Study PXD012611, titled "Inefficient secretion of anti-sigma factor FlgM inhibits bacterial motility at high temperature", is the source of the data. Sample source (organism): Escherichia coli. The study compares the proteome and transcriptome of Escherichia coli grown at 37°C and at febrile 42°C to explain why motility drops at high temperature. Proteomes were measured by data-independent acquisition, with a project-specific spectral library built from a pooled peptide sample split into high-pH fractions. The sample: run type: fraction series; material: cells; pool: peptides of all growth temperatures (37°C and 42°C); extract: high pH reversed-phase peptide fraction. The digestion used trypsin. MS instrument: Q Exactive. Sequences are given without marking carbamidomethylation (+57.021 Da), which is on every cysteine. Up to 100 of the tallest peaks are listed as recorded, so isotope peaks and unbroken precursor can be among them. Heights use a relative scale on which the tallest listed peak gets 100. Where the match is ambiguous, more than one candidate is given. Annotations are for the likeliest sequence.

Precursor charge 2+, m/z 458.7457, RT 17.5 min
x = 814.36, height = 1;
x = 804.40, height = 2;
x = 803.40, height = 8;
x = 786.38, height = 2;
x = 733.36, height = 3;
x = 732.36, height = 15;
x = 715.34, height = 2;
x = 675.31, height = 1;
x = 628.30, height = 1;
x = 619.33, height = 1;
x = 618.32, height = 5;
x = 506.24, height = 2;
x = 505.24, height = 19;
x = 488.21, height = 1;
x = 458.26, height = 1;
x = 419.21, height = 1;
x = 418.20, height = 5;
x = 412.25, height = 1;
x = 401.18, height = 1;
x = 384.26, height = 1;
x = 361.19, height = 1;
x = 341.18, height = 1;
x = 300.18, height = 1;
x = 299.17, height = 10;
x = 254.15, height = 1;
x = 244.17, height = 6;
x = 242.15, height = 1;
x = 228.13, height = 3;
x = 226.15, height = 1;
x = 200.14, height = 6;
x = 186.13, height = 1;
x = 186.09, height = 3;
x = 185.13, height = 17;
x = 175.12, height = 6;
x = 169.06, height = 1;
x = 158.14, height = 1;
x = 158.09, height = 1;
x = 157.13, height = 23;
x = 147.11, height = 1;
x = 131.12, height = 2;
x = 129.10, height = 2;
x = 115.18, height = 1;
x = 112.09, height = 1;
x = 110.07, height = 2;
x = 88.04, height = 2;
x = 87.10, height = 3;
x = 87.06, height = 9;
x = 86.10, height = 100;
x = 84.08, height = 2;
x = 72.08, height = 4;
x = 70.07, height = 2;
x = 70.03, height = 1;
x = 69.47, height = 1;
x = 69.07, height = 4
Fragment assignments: 175.12 = y1, 361.19 = y3, 418.20 = y4, 505.24 = y5, 618.32 = y6, 732.36 = y7, 803.40 = y8, 185.13 = b2, 299.17 = b3, 158.09 = y1-NH3, 401.18 = y4-NH3, 488.21 = y5-NH3, 715.34 = y7-NH3, 786.38 = y8-NH3, 157.13 = a2, 186.09 = internal-AN, 200.14 = internal-NL-CO, 228.13 = internal-NL, 86.10 = L/I immonium, 87.06 = N immonium, 112.09 = R-NH3 immonium, 87.10 = L/I immonium+i, 158.14 = a2+i, 186.13 = b2+i, 300.18 = b3+i, 419.21 = y4+i, 506.24 = y5+i, 619.33 = y6+i, 733.36 = y7+i, 804.40 = y8+i
Rank 1: IANLSGGER
Confidence in the match: 99%
PTMs: none; Molecular formula: C37H65N13O14; Calculated mass: 915.4774 Da; Backbone bonds with an ion: 7 of 8